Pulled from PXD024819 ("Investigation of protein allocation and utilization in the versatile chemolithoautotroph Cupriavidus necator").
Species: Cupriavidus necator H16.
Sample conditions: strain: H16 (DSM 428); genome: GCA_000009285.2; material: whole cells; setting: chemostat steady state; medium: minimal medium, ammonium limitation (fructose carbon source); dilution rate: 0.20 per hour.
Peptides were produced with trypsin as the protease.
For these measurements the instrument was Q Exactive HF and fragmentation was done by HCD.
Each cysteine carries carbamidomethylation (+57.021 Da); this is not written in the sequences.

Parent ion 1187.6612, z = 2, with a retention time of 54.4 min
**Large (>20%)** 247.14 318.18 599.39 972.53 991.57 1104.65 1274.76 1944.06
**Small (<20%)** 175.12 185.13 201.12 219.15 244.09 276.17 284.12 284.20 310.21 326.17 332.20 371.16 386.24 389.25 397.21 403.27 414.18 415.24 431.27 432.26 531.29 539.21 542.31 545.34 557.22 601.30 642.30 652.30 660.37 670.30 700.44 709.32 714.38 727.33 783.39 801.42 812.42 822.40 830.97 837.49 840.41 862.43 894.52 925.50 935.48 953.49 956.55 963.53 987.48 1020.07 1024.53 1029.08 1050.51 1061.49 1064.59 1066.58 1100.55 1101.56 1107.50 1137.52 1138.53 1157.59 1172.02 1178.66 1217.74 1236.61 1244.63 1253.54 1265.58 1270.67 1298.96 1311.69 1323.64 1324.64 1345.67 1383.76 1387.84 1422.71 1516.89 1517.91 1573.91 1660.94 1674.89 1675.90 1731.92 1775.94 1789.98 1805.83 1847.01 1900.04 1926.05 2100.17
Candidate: FVALPGESGELGILPGHTPLITR
Probability: 0.99
Modifications: none | Chemical formula: C109H176N28O31 | Calculated monoisotopic mass: 2373.3056 Da | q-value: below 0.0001 | Source protein: ATP synthase epsilon chain (atpC, Q0K5M8)
Fragment assignments:
y9	991.57
b3	318.18
y19	1944.06
y19 2+	972.53
y10	1104.65
b2	247.14
y12	1274.76
y5	599.39
y13	1387.84
y16	1660.94
a2	219.15
y20 2+	1029.08
y6	700.44
a4	403.27
y15	1573.91
PGESGE internal	557.22
y19-H2O 2+	963.53
PGE internal	284.12
y1	175.12
b13	1270.67
y18	1847.01
b4	431.27
y11	1217.74
y21 2+	1064.59
y2	276.17
b10	987.48
p-H2O 2+	1178.66
y8	894.52
b12	1157.59
b14	1383.76
y7	837.49
b18	1775.94
b11	1100.55
y19-H2O	1926.05
y17	1789.98
y14	1516.89
PGES internal	371.16
b7	714.38
y16 2+	830.97
VAL internal	284.20
y3	389.25
b17 iso1	1675.90
y20-H2O 2+	1020.07
b8	801.42
LPGE internal	397.21
b17	1674.89
AL internal	185.13